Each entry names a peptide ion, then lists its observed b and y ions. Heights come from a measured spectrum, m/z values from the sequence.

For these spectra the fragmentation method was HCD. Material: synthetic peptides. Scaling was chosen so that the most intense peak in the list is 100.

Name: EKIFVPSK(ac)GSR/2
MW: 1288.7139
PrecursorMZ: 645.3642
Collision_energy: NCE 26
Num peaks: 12
175.119 1 y1
258.145 12 b2
337.185 1 y6++
371.229 27 b3
486.282 1 b8++
518.297 7 b4
580.843 6 y10++
617.366 18 b5
673.363 100 y6
772.431 24 y7
919.500 55 y8
1032.584 38 y9

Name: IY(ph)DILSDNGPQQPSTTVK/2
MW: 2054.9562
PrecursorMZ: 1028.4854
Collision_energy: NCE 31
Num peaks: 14
147.113 6 y1
246.181 4 y2
347.229 4 y3
357.121 21 b2
472.148 100 b3
585.232 44 b4
632.361 73 y6
698.316 13 b5
985.531 16 y9
1042.553 21 y10
1156.596 17 y11
1271.623 11 y12
1358.655 37 y13
1471.739 20 y14

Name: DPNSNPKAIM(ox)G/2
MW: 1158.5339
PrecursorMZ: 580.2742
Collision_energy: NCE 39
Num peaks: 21
213.087 44 b2
223.075 100 y2
327.130 23 b3
336.159 18 y3
373.697 1 y7++
377.180 4 b7++
407.196 7 y4
412.698 3 b8++
414.162 21 b4
474.234 1 y9++
522.761 4 y10++
528.205 14 b5
535.291 13 y5
625.258 3 b6
632.344 76 y6
746.387 9 y7
753.353 3 b7
824.390 17 b8
833.419 10 y8
937.474 7 b9
947.461 8 y9

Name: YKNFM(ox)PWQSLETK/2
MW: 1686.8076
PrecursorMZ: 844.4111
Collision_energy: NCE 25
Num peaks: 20
147.113 13 y1
248.160 27 y2
292.166 36 b2
377.203 7 y3
406.208 19 b3
553.277 9 b4
577.319 18 y5
700.312 38 b5
705.378 7 y6
762.879 15 y12++
771.358 7 b12++
988.510 100 y8
1111.503 8 b8
1135.545 26 y9
1198.535 5 b9
1282.614 15 y10
1311.619 5 b10
1396.657 47 y11
1440.662 15 b11
1541.709 6 b12

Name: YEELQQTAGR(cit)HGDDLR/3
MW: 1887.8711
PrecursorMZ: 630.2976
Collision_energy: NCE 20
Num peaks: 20
288.203 25 y2
293.113 46 b2
356.672 2 y6++
422.156 17 b3
463.726 11 y8++
499.244 8 y9++
535.240 11 b4
549.768 13 y10++
575.278 2 y5
613.797 24 y11++
663.298 7 b5
677.827 36 y12++
712.337 3 y6
734.369 35 y13++
791.357 4 b6
798.890 100 y14++
801.345 22 b14++
863.411 11 y15++
892.405 2 b7
963.442 2 b8

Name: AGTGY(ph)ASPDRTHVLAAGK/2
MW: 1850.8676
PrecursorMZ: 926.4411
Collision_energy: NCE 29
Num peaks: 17
275.171 37 y3
346.208 43 y4
459.293 49 y5
558.361 22 y6
647.764 25 b12++
697.298 31 b13++
753.840 42 b14++
789.359 100 b15++
824.878 82 b16++
853.388 40 b17++
862.412 35 y16++
952.569 22 y9
1164.648 13 y11
1294.521 12 b12
1393.590 34 b13
1506.674 28 b14
1577.711 12 b15

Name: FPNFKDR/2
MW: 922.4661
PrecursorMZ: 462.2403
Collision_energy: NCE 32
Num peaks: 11
175.119 18 y1
245.128 5 b2
283.158 2 y4++
290.146 4 y2
340.180 11 y5++
359.171 5 b3
388.706 100 y6++
418.241 12 y3
565.309 33 y4
679.352 57 y5
776.405 24 y6

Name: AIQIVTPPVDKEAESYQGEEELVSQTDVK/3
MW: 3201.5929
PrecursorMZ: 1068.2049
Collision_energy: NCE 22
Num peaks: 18
147.113 20 y1
313.187 70 b3
361.208 10 y3
426.271 60 b4
462.256 20 y4
525.340 60 b5
590.314 20 y5
626.387 60 b6
677.346 100 y6
776.415 30 y7
889.499 20 y8
935.483 10 b17++
956.445 10 y17++
1018.542 10 y9
1147.584 20 y10
1289.114 20 y23++
1333.648 30 y12
1339.638 20 y24++

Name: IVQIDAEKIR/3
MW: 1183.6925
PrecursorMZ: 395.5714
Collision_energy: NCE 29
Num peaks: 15
175.119 32 y1
213.160 16 b2
288.203 15 y2
308.692 19 y5++
341.218 4 b3
366.206 20 y6++
416.298 27 y3
422.748 20 y7++
486.777 16 y8++
536.311 19 y9++
545.341 24 y4
616.378 38 y5
731.405 100 y6
844.489 54 y7
972.547 3 y8

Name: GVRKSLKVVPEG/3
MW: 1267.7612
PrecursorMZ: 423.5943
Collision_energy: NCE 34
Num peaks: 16
157.097 3 b2
205.082 3 y2
264.666 2 b5++
302.135 13 y3
321.208 3 b6++
385.256 33 b7++
434.790 68 b8++
441.293 7 b4
484.324 100 b9++
528.325 3 b5
532.851 10 b10++
597.372 4 b11++
641.409 9 b6
769.504 18 b7
868.573 12 b8
967.641 4 b9

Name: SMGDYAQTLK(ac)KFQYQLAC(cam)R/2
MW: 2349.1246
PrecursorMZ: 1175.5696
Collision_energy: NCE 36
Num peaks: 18
175.119 32 y1
219.080 36 b2
276.101 17 b3
335.150 20 y2
391.128 38 b4
406.187 33 y3
519.271 25 y4
554.192 13 b5
625.229 16 b6
647.329 23 y5
810.393 48 y6
938.451 43 y7
1085.520 100 y8
1213.615 91 y9
1383.720 71 y10
1496.804 34 y11
1597.852 31 y12
1725.911 15 y13

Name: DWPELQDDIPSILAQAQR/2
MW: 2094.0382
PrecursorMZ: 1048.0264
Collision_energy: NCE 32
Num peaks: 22
175.119 8 y1
302.114 8 b2
303.178 2 y2
374.215 6 y3
502.273 5 y4
528.209 3 b4
573.310 11 y5
641.293 2 b5
686.394 11 y6
799.478 3 y7
886.510 3 y8
897.473 9 y16++
983.563 100 y9
990.513 2 y17++
1096.647 17 y10
1112.490 2 b9
1211.674 12 y11
1326.701 22 y12
1454.760 20 y13
1567.844 10 y14
1696.886 2 y15
1793.939 4 y16

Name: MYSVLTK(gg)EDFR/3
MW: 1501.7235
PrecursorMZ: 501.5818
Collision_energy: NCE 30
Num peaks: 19
175.119 24 y1
219.111 3 y3++
295.111 21 b2
322.187 100 y2
382.143 10 b3
404.701 12 y5++
437.214 24 y3
455.225 40 y6++
511.767 40 y7++
561.301 8 y8++
566.257 61 y4
604.817 14 y9++
686.349 12 y10++
695.343 5 b6
808.395 42 y5
909.442 76 y6
1022.527 58 y7
1121.595 6 y8
1208.627 3 y9